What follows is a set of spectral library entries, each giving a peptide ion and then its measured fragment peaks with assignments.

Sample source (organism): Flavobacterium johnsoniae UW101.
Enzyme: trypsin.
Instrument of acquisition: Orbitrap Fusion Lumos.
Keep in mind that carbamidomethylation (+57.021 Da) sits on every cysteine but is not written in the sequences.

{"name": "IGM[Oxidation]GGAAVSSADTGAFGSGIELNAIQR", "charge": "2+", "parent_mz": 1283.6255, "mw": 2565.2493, "m_z": [167.6409, 172.3029, 175.1180, 183.7368, 195.0492, 205.0628, 257.1237, 268.1377, 289.6548, 293.7425, 303.1760, 326.1448, 333.1218, 344.4445, 390.1421, 397.1808, 404.1587, 439.2276, 458.2043, 461.1796, 473.1748, 475.2344, 487.2965, 492.2559, 496.2487, 503.2231, 510.2651, 529.2433, 542.2377, 545.2365, 546.2675, 556.2527, 557.2694, 560.2443, 574.2642, 602.3236, 609.3360, 655.3176, 714.4229, 715.4113, 843.4623, 844.4524, 1013.5697, 1014.5583, 1100.5959, 1145.7559, 1157.6194, 1158.6095, 1304.6897, 1305.6853, 1376.7253, 1432.7532, 1433.7435, 1533.7954, 1534.7874, 1648.8206, 1649.8063, 1720.8438, 1807.8694, 1893.9106, 1894.9144], "I": [6, 7, 21, 6, 7, 9, 12, 9, 8, 7, 16, 18, 12, 8, 12, 24, 9, 17, 10, 16, 8, 10, 100, 16, 14, 10, 21, 11, 11, 9, 10, 14, 9, 14, 19, 27, 13, 8, 16, 12, 19, 19, 10, 13, 12, 9, 31, 39, 15, 29, 12, 12, 19, 26, 37, 17, 26, 13, 15, 19, 37], "label": ["", "", "y1", "", "", "", "internal-GGAA", "", "", "", "y2", "", "internal-M[Oxidation]GGA", "", "", "", "", "b6-CH4SO", "", "", "", "a6", "y4", "", "", "b6", "b7-CH4SO", "", "", "", "a7", "b7-H2O", "", "", "b7", "", "b8-CH4SO", "b8-H2O", "y6", "", "y7", "", "y9", "", "y10", "", "y11", "", "y12", "", "", "y14", "", "y15", "y15+i", "y16", "", "", "", "y19", "y19+i"]}
Conf.: almost certain